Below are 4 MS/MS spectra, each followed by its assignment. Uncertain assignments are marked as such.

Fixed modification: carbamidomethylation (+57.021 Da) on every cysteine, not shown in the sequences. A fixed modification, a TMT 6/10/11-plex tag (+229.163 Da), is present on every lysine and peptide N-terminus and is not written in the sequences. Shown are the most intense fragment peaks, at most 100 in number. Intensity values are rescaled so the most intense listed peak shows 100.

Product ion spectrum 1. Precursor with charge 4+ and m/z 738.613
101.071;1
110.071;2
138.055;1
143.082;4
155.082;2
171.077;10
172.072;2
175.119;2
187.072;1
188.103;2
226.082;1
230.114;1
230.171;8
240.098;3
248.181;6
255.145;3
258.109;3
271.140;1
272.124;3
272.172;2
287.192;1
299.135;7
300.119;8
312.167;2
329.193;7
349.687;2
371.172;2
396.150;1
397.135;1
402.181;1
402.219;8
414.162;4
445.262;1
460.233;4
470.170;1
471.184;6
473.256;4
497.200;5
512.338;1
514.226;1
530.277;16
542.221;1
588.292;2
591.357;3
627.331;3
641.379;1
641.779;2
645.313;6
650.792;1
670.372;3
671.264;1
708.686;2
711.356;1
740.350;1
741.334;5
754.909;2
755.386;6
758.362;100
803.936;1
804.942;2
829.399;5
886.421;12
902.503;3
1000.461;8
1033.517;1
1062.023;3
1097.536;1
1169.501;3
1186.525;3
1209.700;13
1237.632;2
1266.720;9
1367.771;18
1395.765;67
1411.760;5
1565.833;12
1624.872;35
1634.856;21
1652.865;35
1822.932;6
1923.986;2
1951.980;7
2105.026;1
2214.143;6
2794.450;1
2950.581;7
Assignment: GDAGPAGPKGEP(ox)GSP(ox)GENGAP(ox)GQMGPR
Probability correct: 0.70
Next best: other, 0.30
Marked peaks:
immonium Q	101.07
int P(ox)G-CO	143.08
int GP	155.08
int P(ox)G	171.08
int NG	172.07
y1	175.12
int DA	187.07
intact tag	230.17
int P(ox)GS-H2O	240.10
y2-NH3	255.15
int P(ox)GS	258.11
y2	272.17
b1	287.19
int P(ox)GQ	299.14
int GEP(ox)	300.12
y3-NH3	312.17
y3	329.19
y7-NH3++	371.17
b2	402.22
int P(ox)GEN	414.16
a3	445.26
y4	460.23
int P(ox)GENG	471.18
b3	473.26
int GPK	512.34
b4	530.28
int P(ox)GENGA	542.22
y5	588.29
b5	627.33
int PKGE	641.38
y13-NH3++	641.78
y6	645.31
y7-NH3	741.33
b12++	754.91
b7	755.39
y7	758.36
y8	829.40
y9	886.42
y10	1000.46
b18++	1033.52
b19++	1062.02
b20++	1097.54
y12-NH3	1169.50
y12	1186.53
b9	1209.70
b10	1266.72
a11	1367.77
b11	1395.77
b13	1565.83
a14	1624.87
b14-H2O	1634.86
b14	1652.87
b16	1822.93
a17	1923.99
b17	1951.98
b19-H2O	2105.03

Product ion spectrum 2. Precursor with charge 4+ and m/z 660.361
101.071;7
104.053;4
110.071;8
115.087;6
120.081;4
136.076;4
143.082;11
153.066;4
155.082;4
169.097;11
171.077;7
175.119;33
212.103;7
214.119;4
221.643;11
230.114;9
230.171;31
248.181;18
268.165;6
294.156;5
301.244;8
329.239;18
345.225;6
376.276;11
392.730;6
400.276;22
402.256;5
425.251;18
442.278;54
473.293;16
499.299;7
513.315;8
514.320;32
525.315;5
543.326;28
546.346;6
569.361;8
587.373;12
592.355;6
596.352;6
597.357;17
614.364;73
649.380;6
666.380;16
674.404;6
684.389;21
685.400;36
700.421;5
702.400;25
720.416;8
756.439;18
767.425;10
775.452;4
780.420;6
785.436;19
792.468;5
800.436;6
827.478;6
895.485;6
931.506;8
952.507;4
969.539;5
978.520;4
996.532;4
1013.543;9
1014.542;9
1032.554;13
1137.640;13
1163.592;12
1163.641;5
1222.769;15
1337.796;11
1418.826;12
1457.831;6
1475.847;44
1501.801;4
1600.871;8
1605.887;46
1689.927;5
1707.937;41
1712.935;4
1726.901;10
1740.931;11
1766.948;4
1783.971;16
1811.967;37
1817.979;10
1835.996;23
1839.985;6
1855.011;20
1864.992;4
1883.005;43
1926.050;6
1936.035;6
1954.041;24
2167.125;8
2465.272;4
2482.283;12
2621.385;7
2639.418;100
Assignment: VANTSTQTMGPR(me2)PAAAAAAATPAVR
Probability correct: 0.85
Next best: other, 0.15
Formula: C109[13C]4H193N34[15N]O35S; Backbone bonds with an ion: 19 of 24; From protein: Polyadenylate-binding protein 1 (PABPC1, P11940); Protein's organism: Homo sapiens
Marked peaks:
immonium Q	101.07
immonium M	104.05
int AA-CO	115.09
int AA	143.08
int GP	155.08
int PA	169.10
y1	175.12
int TQ-H2O	212.10
int AAA	214.12
y4++	221.64
int TQ	230.11
intact tag	230.17
int PAV	268.17
a1	301.24
b1	329.24
y3	345.23
b2	400.28
y4-NH3	425.25
y4	442.28
b3	514.32
y5-H2O	525.32
y5	543.33
int PR(me2)PAAA	592.36
y6-H2O	596.35
b4-H2O	597.36
y6	614.36
a5	674.40
b5-H2O	684.39
y7	685.40
b5	702.40
y8	756.44
b6-H2O	785.44
y9	827.48
b7	931.51
b8-H2O	1014.54
b8	1032.55
y13	1137.64
b9	1163.59
y15	1418.83
y16-H2O	1457.83
y16	1475.85
b12	1501.80
y18-H2O	1689.93
y18	1707.94
a15	1712.94
b15	1740.93
a16	1783.97
b16	1811.97
y19-H2O	1817.98
y19	1836.00
a17	1855.01
b17-H2O	1864.99
b17	1883.01
a18	1926.05
b18-H2O	1936.04
b18	1954.04

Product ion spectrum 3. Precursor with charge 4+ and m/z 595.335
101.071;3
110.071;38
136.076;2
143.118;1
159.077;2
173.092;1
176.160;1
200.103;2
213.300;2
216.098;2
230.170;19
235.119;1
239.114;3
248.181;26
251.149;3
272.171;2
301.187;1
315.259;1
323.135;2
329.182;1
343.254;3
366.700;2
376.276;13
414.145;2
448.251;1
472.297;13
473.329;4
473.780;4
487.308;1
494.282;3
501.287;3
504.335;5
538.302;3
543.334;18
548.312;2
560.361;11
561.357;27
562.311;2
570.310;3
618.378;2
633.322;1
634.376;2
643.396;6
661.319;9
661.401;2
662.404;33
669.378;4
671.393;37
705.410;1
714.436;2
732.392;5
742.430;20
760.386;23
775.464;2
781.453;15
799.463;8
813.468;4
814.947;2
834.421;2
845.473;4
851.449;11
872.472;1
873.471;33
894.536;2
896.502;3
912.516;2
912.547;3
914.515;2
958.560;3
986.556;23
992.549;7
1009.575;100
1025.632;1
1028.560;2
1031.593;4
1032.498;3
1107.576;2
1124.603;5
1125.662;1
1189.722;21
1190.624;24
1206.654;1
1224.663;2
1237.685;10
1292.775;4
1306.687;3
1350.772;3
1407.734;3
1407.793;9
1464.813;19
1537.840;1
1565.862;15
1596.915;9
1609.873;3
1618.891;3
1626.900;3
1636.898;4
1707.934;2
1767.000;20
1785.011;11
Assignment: LEAQAATGGIIDPHRNEK
Probability correct: 0.99
Next best: n/a
Formula: C97[13C]8H174N28[15N]2O32; Backbone bonds with an ion: 15 of 17; From protein: Desmoplakin (DSP, P15924); Protein's organism: Homo sapiens
Marked peaks:
immonium Q	101.07
immonium H	110.07
int TG	159.08
int AT	173.09
int AQ	200.10
int TGG	216.10
intact tag	230.17
int PH	235.12
a1	315.26
int TGGI	329.18
b1	343.25
y1	376.28
y5-NH3++	448.25
b2	472.30
y2-H2O	487.31
b3	543.33
a4	643.40
b4	671.39
a5	714.44
b5	742.43
y4	775.46
b6	813.47
y14-H2O++	845.47
b7-H2O	896.50
y5	912.52
b7	914.52
y6-NH3	992.55
y6	1009.58
b9	1028.56
y7-NH3	1107.58
y7	1124.60
y8	1237.69
y9	1350.77
y10	1407.79
y11	1464.81
y12	1565.86
y13-H2O	1618.89
y13	1636.90
y14	1707.93

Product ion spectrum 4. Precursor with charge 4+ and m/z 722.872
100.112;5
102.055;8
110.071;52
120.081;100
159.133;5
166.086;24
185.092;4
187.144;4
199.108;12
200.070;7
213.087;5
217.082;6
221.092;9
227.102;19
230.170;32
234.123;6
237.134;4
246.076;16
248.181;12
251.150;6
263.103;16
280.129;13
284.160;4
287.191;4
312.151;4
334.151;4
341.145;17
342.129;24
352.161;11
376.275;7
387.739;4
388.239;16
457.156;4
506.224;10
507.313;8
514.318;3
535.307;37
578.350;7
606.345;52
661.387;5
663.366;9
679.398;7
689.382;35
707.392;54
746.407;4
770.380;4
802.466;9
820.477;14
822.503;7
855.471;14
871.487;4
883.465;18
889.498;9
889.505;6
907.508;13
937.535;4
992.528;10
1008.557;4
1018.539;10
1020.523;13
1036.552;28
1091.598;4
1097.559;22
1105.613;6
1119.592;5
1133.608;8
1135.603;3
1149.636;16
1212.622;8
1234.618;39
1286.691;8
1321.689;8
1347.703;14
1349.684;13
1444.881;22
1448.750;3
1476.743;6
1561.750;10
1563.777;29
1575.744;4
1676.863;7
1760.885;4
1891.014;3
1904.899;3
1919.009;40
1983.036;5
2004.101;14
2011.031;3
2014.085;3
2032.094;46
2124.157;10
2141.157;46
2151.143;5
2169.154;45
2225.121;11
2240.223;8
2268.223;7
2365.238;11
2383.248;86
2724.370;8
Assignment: GTFATLSELHCDKLHVDPENF
Probability correct: 0.99
Next best: n/a
Formula: C123[13C]8H200N30[15N]2O39S; Backbone bonds with an ion: 18 of 20; From protein: Hemoglobin subunit beta (HBB, P68871); Protein's organism: Homo sapiens
Marked peaks:
immonium E	102.06
immonium H	110.07
immonium F	120.08
y1	166.09
int DP-CO	185.09
int PE-CO	199.11
int DP	213.09
int SE	217.08
int PE	227.10
intact tag	230.17
int HV	237.13
int LH	251.15
y2-NH3	263.10
y2	280.13
b1	287.19
int PEN	341.15
int DPE	342.13
int HVD	352.16
b2	388.24
y4	506.22
a3	507.31
b3	535.31
a4	578.35
b4	606.35
a5	679.40
b5-H2O	689.38
b5	707.39
int CDKL	746.41
int HCDK	770.38
b6-H2O	802.47
b6	820.48
b7-H2O	889.50
b7	907.51
a8	1008.56
b8-H2O	1018.54
b8	1036.55
b9	1149.64
b10	1286.69
b12	1561.75
a13	1891.01
b13	1919.01
a14	2004.10
b14-H2O	2014.09
b14	2032.09
a15	2141.16
b15-H2O	2151.14
b15	2169.15
a16	2240.22
b16	2268.22
b17-H2O	2365.24
b17	2383.25

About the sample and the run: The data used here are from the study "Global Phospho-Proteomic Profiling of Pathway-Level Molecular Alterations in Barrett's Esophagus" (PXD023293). Taxonomy: Homo sapiens. The digestion used trypsin. MS/MS acquired on Q Exactive HF-X. The software merged each recognised isotope cluster into one peak at charge 1.